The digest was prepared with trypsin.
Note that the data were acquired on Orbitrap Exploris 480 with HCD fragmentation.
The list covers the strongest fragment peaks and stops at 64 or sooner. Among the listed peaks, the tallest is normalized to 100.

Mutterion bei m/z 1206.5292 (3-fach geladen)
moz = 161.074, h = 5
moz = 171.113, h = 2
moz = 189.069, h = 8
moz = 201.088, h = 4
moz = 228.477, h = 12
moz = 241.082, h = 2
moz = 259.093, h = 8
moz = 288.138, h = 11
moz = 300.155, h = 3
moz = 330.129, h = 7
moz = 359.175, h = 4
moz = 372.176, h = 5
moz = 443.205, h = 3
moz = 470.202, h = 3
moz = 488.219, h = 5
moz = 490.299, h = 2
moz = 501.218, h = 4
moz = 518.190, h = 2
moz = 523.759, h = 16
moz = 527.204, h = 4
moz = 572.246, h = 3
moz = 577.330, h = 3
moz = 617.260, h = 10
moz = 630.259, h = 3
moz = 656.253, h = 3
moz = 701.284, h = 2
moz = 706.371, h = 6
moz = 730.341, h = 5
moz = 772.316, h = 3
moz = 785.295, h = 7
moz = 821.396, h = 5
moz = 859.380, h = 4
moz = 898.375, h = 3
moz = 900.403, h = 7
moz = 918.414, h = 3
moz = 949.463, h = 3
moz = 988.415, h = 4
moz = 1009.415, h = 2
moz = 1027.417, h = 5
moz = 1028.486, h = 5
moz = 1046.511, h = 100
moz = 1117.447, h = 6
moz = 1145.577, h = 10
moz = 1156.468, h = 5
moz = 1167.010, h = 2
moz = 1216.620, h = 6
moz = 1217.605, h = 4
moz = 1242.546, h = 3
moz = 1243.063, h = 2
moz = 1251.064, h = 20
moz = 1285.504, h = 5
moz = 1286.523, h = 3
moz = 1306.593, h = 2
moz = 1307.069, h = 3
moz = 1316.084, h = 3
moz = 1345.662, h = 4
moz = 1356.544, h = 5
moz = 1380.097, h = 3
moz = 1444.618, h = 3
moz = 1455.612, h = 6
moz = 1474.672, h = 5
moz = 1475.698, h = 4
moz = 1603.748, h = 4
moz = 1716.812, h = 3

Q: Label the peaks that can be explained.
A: 490.30 = y4 | 577.33 = y5 +S | 706.37 = y6 +E | 821.40 = y7 +D | 949.46 = y8 +Q | 1046.51 = y9 +P | 523.76 = y9^2 | 1145.58 = y10 +V | 1216.62 = y11 +A | 1345.66 = y12 +E | 1603.75 = y14 +EE | 1716.81 = y15 +L | 1167.01 = y21^2 | 1251.06 = y23^2 +PA | 1380.10 = y25^2 +EE | 1444.62 = y26^2 +E | 189.07 = b2 +GM | 288.14 = b3 +V | 359.18 = b4 +A | 488.22 = b5 +E | 617.26 = b6 +E | 730.34 = b7 +I | 859.38 = b8 +E | 988.42 = b9 +E | 1028.49 = y9-H2O | 1242.55 = y23-NH3^2 | 1306.59 = y24-H2O^2 | 1307.07 = y24-NH3^2 | 470.20 = b5-H2O | 161.07 = a2 | 171.11 = internal-VA | 201.09 = internal-AE | 241.08 = internal-EE-H2O | 259.09 = internal-EE | 300.16 = internal-VAE | 330.13 = internal-AEE | 372.18 = internal-EEI | 501.22 = internal-EEIE

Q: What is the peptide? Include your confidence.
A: GMVAEEIEEEPAAGDDEELEEEAVPQDESSQKK, probability 99%

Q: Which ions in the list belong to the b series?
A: b2, b3, b4, b5, b6, b7, b8 and b9.